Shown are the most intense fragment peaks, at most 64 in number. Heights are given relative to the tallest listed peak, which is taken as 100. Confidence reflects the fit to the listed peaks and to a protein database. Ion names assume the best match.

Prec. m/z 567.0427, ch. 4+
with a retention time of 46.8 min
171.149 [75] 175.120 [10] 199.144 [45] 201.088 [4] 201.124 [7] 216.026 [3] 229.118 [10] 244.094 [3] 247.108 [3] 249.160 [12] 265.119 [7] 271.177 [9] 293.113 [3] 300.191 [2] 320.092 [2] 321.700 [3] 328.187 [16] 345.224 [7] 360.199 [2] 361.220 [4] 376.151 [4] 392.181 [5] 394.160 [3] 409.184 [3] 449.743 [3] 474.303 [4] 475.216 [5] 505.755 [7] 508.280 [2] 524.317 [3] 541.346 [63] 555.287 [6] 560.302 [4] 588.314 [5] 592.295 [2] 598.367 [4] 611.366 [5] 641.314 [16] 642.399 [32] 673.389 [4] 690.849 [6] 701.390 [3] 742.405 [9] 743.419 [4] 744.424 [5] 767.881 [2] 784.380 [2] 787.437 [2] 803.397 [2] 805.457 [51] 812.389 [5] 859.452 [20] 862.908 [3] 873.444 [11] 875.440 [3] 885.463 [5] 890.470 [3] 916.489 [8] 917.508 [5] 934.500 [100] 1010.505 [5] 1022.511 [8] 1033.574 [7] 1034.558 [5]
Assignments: y1 at 175.120 | y3 at 361.220 | y4 at 474.303 | y5 at 611.366 | y6 at 742.405 | y7 at 873.444 | y8 at 1010.505 | y8++ at 505.755 | y9++ at 555.287 | y11++ at 641.314 | y12++ at 690.849 | y15++ at 812.389 | y16++ at 862.908 | b6++ at 321.700 | b9 at 885.463
Best match: LKEAVTGGEVGDVHMMHIVSR
Match confidence: 99%
Competing matches: none
Chemical formula: C96H161N29O30S2
Calculated monoisotopic mass: 2264.1406 Da
Explained intensity: 15%
Bond coverage: 12 of 20
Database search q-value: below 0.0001
Protein match: Inositol 2-dehydrogenase (Esi_0022_0162, D8LIK6)
Location: 135-155
Taxon: Ectocarpus siliculosus
Probable co-eluting peptide: VVEYTPVAVR, 2+, precursor 566.82. Ions: b2 at 199.144 | b3 at 328.187 | y3 at 345.224 | y5 at 541.346 | b5 at 592.295 | y6 at 642.399 | y7 at 805.457 | b8 at 859.452 | y8 at 934.500 | y9 at 1033.574

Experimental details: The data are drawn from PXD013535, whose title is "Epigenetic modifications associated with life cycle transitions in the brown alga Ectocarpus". The sample derives from Ectocarpus siliculosus. Experimental condition: strain: Ec32; material: histones from isolated nuclei; extract: acid-extracted histones, SDS-PAGE gel band, protease digest. Protease used: trypsin. Data were collected with HCD fragmentation on Q Exactive HF-X.